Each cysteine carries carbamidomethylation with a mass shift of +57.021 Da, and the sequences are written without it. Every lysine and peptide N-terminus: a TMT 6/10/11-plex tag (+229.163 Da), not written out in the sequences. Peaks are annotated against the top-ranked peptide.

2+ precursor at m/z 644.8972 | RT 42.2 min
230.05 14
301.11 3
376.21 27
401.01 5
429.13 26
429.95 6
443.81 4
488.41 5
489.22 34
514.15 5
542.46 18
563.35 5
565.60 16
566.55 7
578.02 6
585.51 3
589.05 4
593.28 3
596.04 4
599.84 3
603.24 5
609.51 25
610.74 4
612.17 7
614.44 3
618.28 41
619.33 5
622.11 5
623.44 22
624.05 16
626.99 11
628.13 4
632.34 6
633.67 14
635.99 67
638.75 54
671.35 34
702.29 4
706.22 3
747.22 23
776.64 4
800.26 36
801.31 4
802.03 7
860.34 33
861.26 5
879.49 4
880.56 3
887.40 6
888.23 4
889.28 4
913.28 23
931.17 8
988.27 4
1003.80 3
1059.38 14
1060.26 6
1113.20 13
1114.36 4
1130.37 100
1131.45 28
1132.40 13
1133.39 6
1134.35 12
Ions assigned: y1 (376.21), a2 (401.01), b2 (429.13), b2 13C (429.95), y2 (489.22), a3 (514.15), b3 (542.46), y3 (618.28), y3 13C (619.33), parent-H2O 2+ (635.99), b4 (671.35), y4 (747.22), b5 (800.26), b5 13C (801.31), y5 (860.34), y5 13C (861.26), b6 (913.28), y6 (931.17)
Candidate sequences:
* QALEELK	toss-up, 60%
* AQIEELK	long shot, 20%
More than one peptide fits the precursor and some of the fragments.
Neutral mass: 1287.780 Da

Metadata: The sample material stems from Mus musculus. Proteolysis: trypsin. These are CID spectra. Fragments were measured at unit resolution, so match them within 0.5 m/z.